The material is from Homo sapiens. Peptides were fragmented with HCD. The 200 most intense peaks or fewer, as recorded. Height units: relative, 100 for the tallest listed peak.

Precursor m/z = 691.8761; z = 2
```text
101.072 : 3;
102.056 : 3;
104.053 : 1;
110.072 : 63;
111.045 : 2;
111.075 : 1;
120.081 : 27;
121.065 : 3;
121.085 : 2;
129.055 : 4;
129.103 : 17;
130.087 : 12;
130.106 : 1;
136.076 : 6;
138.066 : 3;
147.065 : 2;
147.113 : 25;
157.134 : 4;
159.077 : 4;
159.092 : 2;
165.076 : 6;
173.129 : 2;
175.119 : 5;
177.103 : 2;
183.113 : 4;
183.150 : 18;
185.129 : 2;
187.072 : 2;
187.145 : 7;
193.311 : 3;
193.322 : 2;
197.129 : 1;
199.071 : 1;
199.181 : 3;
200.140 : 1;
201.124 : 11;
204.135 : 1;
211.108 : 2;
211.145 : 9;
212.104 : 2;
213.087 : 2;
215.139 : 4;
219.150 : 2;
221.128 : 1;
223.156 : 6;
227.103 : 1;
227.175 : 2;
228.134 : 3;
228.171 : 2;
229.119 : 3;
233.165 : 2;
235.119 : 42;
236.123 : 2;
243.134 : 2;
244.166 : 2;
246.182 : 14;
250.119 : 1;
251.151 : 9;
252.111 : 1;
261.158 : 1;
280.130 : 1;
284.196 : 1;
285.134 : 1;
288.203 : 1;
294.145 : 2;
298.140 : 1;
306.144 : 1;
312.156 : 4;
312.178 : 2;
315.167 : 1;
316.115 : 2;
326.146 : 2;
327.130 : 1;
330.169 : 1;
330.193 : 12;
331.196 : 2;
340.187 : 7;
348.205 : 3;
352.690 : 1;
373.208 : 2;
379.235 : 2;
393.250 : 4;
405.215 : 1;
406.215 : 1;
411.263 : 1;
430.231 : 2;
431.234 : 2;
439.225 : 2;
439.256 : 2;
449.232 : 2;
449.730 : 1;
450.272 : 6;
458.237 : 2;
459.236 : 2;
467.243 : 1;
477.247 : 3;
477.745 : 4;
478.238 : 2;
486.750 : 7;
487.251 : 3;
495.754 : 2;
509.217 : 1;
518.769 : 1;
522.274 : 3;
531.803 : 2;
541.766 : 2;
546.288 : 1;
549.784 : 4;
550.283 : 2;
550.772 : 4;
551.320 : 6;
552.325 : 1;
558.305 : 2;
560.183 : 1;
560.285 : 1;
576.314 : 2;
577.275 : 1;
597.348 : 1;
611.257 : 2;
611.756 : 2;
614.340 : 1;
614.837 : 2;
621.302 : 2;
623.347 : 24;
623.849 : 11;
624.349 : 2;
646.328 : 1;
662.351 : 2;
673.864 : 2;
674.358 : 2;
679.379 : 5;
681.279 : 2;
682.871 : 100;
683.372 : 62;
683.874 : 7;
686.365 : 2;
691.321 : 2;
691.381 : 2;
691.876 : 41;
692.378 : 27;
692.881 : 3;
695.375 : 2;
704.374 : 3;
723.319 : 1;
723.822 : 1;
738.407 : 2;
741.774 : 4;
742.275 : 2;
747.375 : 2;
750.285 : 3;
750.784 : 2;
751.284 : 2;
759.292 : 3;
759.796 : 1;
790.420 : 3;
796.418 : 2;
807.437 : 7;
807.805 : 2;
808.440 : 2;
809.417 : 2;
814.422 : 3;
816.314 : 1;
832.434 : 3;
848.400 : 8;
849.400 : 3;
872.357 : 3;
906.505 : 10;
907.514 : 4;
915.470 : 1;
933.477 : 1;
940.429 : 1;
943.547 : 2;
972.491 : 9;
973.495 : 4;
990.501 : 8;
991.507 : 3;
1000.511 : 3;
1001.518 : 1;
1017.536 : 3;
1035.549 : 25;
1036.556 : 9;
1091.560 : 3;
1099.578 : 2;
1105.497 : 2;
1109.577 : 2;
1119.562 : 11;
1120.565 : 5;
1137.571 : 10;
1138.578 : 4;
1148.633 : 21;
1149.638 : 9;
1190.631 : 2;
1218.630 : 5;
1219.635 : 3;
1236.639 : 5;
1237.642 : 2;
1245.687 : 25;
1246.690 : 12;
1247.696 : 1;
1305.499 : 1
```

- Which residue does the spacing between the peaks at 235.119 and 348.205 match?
  They sit 113.086 apart, and that matches leucine or isoleucine (L/I) (residue mass 113.084).

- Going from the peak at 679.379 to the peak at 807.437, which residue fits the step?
  It works out to 128.058, which fits glutamine (Q) (residue mass 128.059).

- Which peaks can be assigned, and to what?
  101.072 Q immonium, 102.056 E immonium, 110.072 H immonium, 111.075 H immonium isotope, 120.081 F immonium, 121.085 F immonium isotope, 129.103 y1-H2O, 130.087 y1-NH3, 130.106 y1-H2O isotope, 147.113 y1, 159.077 internal TG, 183.150 internal PI-CO, 200.140 internal VQ-CO, 201.124 internal EV-CO, 211.108 internal EV-H2O, 211.145 internal PI, 215.139 internal IE-CO, 228.134 internal VQ, 228.171 y2-H2O, 229.119 internal EV, 235.119 b2, 236.123 b2 isotope, 243.134 internal IE, 246.182 y2, 306.144 internal TGF, 330.193 b3-H2O, 331.196 b3-H2O isotope, 340.187 internal PIE, 348.205 b3, 352.690 b6 2+, 393.250 y3, 405.215 internal TGFV, 439.256 internal PIEV, 450.272 y4, 458.237 b8-H2O 2+, 467.243 b8 2+, 477.247 b4, 486.750 b9-H2O 2+, 487.251 b9-H2O 2+ isotope, 495.754 b9 2+, 551.320 y5, 552.325 y5 isotope, 558.305 b5-H2O, 560.285 b10-H2O 2+, 576.314 b5, 614.340 y11-H2O 2+, 614.837 y11-NH3 2+, 623.347 y11 2+, 623.849 y11 2+ isotope, 624.349 y11 2+ 2nd isotope, 662.351 y6-NH3, 679.379 y6, 682.871 p-H2O 2+, 683.372 p-H2O 2+ isotope, 683.874 p-H2O 2+ 2nd isotope, 686.365 b6-H2O, 691.876 p 2+, 692.378 p 2+ isotope, 692.881 p 2+ 2nd isotope, 695.375 internal PIEVQQ, 704.374 b6, 807.437 y7, 808.440 y7 isotope, 814.422 b7-H2O, 832.434 b7, 906.505 y8, 907.514 y8 isotope, 915.470 b8-H2O, 933.477 b8, 972.491 b9-H2O, 973.495 b9-H2O isotope, 990.501 b9, 991.507 b9 isotope, 1017.536 y9-H2O, 1035.549 y9, 1036.556 y9 isotope, 1109.577 a10, 1119.562 b10-H2O, 1120.565 b10-H2O isotope, 1137.571 b10, 1138.578 b10 isotope, 1148.633 y10, 1149.638 y10 isotope, 1218.630 b11-H2O, 1219.635 b11-H2O isotope, 1236.639 b11, 1237.642 b11 isotope, 1245.687 y11, 1246.690 y11 isotope, 1247.696 y11 2nd isotope

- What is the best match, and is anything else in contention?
  HPIEVQQTGFVK [99%]

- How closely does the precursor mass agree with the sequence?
  We calculate m/z 691.8750, so the error is +1.6 ppm.

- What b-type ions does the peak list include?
  b2, b3, b4, b5, b6, b7, b8, b9, b10 and b11.

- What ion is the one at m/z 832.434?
  m/z 832.434 is due to b7, that is, the first 7 residues (HPIEVQQ), charge 1+.

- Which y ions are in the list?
  y1, y2, y3, y4, y5, y6, y7, y8, y9, y10 and y11.